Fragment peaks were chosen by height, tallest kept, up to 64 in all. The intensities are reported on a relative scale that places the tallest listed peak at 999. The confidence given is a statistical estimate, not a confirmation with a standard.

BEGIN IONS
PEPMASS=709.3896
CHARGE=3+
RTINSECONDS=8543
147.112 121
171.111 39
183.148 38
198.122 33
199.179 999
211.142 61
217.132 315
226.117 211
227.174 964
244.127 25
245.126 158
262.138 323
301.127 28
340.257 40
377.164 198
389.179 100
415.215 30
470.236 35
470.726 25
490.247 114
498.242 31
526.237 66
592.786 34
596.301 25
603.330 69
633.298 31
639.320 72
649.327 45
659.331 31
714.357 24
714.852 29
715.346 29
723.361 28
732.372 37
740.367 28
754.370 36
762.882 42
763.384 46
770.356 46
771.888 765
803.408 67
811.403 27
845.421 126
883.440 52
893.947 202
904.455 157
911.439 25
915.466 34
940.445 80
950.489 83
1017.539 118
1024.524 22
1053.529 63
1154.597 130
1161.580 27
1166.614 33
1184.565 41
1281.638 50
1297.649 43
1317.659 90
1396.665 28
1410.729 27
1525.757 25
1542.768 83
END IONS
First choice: IIIPFPQYHLTAEIIDDK
Match confidence: 99%
Precursor error: +0.5 ppm
Bond coverage: 16 of 17
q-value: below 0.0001
Protein: Fatty acid binding protein 6 (FABP6, A0A671UIH7)
Protein's organism: Sparus aurata
Neutral mass: 2125.147 Da
Order not fixed by the main ion series: none
Marked peaks:
mz,ion
199.179,a2
227.174,b2
771.888,y13++
262.138,y2
217.132,internal PF-CO
226.117,internal PQ
893.947,y15++
377.164,y3
245.126,internal PF
904.455,y8
1154.597,y10
845.421,y14++
147.112,y1
1017.539,y9
490.247,y4
389.179,internal PQY
1317.659,y11
1542.768,y13
950.489,y16++
639.320,internal PQYHL
603.330,y5
803.408,y7
526.237,internal PQYH
211.142,internal IP
770.356,internal PFPQYH
763.384,y13-H2O++ 13C
762.882,y13-H2O++
340.257,b3
183.148,internal IP-CO
732.372,y6
470.236,internal PFPQ
198.122,internal PQ-CO
633.298,internal PFPQY
659.331,y11++
415.215,internal LTAE
715.346,y6-NH3
714.852,y12-NH3++
740.367,internal PQYHLT
723.361,y12++
301.127,internal YH
244.127,y2-H2O
596.301,y15+++
714.357,y6-H2O

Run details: The sample was obtained from Sparus aurata. Sample details: material: skin mucus; treatment: hypoxia. Proteins were cut into peptides with trypsin. Note that the instrument was Q Exactive.